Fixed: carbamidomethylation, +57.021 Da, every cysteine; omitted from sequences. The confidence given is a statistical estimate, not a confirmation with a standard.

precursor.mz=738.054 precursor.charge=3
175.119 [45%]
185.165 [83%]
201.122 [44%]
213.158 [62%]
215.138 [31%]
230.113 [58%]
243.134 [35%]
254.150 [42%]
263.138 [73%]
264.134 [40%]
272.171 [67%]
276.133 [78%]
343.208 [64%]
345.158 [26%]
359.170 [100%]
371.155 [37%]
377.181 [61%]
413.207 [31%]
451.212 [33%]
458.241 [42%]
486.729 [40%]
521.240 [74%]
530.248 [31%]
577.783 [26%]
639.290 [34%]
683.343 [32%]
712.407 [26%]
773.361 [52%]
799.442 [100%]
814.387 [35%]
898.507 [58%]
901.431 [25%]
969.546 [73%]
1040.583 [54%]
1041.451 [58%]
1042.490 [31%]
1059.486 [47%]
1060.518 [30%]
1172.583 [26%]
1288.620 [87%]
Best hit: CLRDLDQASLAAVSQQLAPR, probability 0.99
Theoretical neutral mass: 2211.1430 Da
Explained intensity: 44%
Protein match: Talin-1 (TLN1, Q9Y490)
Organism: Homo sapiens
Order taken from the database: C1-D6, Q15-L17
Identified fragments: y1 175.119 | internal SL 201.122 | y2 272.171 | y3 343.208 | b7++ 451.212 | b8++ 486.729 | b9-H2O++ 521.240 | b9++ 530.248 | b10-H2O++ 577.783 | y6 712.407 | b6 773.361 | y7 799.442 | y8 898.507 | b7 901.431 | y9 969.546 | y10 1040.583 | b9 1059.486 | b10 1172.583

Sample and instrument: Species sampled: Homo sapiens. Sample conditions: clinical group: rheumatoid arthritis; material: CD14+ monocytes; treatment: tocilizumab; time: 4 months; method: LC-MS/MS Q Exactive. Fragmented using HCD.